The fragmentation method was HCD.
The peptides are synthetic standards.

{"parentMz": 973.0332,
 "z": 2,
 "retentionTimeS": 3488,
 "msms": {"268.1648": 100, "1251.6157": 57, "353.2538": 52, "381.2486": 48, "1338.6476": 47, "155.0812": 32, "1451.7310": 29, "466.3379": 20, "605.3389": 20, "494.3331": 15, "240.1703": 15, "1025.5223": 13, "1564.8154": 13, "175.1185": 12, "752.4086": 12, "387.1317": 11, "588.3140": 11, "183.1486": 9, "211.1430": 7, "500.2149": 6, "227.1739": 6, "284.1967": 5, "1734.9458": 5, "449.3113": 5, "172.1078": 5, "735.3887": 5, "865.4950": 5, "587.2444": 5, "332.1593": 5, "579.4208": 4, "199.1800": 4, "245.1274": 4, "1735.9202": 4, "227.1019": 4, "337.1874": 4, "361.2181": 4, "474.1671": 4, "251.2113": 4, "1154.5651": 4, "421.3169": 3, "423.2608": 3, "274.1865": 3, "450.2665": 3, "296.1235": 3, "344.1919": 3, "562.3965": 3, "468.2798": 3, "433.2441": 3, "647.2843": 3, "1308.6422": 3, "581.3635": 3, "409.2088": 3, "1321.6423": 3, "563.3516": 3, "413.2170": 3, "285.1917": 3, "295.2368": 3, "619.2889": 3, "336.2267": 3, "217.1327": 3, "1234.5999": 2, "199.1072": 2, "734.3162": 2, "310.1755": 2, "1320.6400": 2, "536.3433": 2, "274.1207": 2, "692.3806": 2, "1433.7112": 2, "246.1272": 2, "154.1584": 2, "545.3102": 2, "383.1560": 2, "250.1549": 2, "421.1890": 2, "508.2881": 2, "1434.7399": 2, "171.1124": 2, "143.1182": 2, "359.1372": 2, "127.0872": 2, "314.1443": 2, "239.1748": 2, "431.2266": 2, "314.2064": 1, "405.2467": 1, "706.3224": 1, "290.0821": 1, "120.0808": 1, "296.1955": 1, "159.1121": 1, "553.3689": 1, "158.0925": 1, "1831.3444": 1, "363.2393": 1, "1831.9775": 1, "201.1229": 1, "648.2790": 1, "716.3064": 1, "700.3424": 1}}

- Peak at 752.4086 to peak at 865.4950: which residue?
  A gap of 113.0864 fits leucine or isoleucine (L/I), residue mass 113.0841.

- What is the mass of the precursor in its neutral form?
  That works out to 1944.052 Da: (m/z − 1.00728) × 2.

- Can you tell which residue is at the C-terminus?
  R = arginine.

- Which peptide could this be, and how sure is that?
  LPGLLLSPEC[+57.0215]IFPFSVR [confident, 99%]

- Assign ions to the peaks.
    268.1648 b(3)
  1251.6157 y(10)
  353.2538 a(4)
  381.2486 b(4)
  1338.6476 y(11)
  155.0812 internal PG
  1451.7310 y(12)
  466.3379 a(5)
  605.3389 y(5)
  494.3331 b(5)
  240.1703 a(3)
  1025.5223 y(8)
  1564.8154 y(13)
  175.1185 y(1)
  752.4086 y(6)
  387.1317 internal PEC[+57.0215]
  588.3140 y(5)-NH3
  183.1486 a(2)
  211.1430 b(2)
  500.2149 internal PEC[+57.0215]I
  227.1739 internal LL
  284.1967 internal GLL
  865.4950 y(7)
  332.1593 internal PFS
  199.1800 internal LL-CO
  245.1274 internal FP
  227.1019 internal PE
  361.2181 y(3)
  474.1671 internal SPEC[+57.0215]
  1154.5651 y(9)
  274.1865 y(2)
  344.1919 y(3)-NH3
  647.2843 internal PEC[+57.0215]IF
  581.3635 internal PGLLLS
  1321.6423 y(11)-H2O isotope
  217.1327 internal FP-CO
  1234.5999 y(10)-NH3
  199.1072 internal PE-CO
  1320.6400 y(11)-H2O
  274.1207 internal C[+57.0215]I
  1433.7112 y(12)-H2O
  246.1272 internal C[+57.0215]I-CO
  250.1549 b(3)-H2O
  421.1890 internal C[+57.0215]IF
  508.2881 y(4)
  171.1124 internal GL
  143.1182 internal GL-CO
  127.0872 internal PG-CO
  431.2266 internal PFSV
  314.2064 internal LLS
  290.0821 internal EC[+57.0215]
  120.0808 imm(F)
  296.1955 internal LLS-H2O
  158.0925 y(1)-NH3
  363.2393 b(4)-H2O
  1831.9775 y(16)
  201.1229 internal LS

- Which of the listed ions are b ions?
  b2, b3, b4 and b5.